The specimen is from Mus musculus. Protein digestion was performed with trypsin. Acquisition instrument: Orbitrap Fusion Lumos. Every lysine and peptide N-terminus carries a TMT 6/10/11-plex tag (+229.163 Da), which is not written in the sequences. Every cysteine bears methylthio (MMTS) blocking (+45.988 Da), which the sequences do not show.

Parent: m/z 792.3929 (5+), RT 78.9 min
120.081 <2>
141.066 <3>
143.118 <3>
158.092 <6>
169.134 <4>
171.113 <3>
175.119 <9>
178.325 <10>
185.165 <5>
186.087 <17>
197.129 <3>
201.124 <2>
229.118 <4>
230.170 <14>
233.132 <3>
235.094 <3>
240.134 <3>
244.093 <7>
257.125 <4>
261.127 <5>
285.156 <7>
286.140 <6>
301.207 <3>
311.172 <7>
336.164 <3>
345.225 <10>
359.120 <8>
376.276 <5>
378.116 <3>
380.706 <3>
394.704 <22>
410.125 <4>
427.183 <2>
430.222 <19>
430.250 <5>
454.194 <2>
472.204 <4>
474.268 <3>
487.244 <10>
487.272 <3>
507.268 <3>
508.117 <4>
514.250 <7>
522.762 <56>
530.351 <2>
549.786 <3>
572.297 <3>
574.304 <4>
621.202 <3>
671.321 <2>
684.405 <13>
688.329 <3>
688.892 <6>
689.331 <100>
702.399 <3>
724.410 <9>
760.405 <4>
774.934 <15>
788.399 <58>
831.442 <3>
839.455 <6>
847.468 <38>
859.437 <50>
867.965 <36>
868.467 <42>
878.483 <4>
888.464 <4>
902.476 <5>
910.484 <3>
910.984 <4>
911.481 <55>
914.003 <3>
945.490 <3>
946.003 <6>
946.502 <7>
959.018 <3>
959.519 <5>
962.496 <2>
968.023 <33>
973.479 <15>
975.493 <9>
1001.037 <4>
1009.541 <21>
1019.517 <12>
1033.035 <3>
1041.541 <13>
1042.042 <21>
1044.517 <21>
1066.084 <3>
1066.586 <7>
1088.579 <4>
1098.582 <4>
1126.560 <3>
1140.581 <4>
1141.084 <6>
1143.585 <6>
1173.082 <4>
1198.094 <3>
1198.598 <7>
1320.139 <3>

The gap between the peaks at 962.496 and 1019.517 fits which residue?
Peak-to-peak difference 57.021; matches glycine (G), residue mass 57.021.

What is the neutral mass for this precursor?
With 1.00728 as the proton mass, (m/z − 1.00728) × 5 = 3956.928 Da.

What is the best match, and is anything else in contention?
AEGSDVANAVLDGADCIM[Oxidation]LSGETAKGDYPLEAVR
Probability correct: 0.99
Runners-up: none found

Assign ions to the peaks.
{"y1": 175.119, "y3": 345.225, "y4": 474.268, "y6": 684.405, "y7": 847.468, "y8": 962.496, "y9": 1019.517, "y10++": 688.892, "y11++": 724.410, "y12++": 774.934, "y13++": 839.455, "y14++": 867.965, "y15++": 911.481, "y16++": 968.023, "y17++": 1041.541, "b1": 301.207, "b2": 430.250, "b3": 487.272, "b4": 574.304, "b5": 689.331, "b6": 788.399, "b7": 859.437, "b8": 973.479, "b9": 1044.517, "b10": 1143.585, "y1-NH3": 158.092, "y15-H2O++": 902.476, "y16-H2O++": 959.018, "y16-NH3++": 959.519, "y17-CH4SO++": 1009.541, "y17-NH3++": 1033.035, "b5-H2O": 671.321, "b10-NH3": 1126.560, "a6": 760.405, "a7": 831.442, "a8": 945.490, "int VA-CO": 143.118, "int VA": 171.113, "int AN": 186.087, "int LS": 201.124, "int LD": 229.118, "int IM[Oxidation]-CO": 233.132, "int DGA": 244.093, "int ANA": 257.125, "int IM[Oxidation]": 261.127, "int VAN": 285.156, "int DVA": 286.140, "int DGAD": 359.120, "int DCI": 378.116, "int CIM[Oxidation]": 410.125, "int TAK": 530.351, "tag ion": 230.170, "y14++ isotope": 868.467, "y17++ isotope": 1042.042}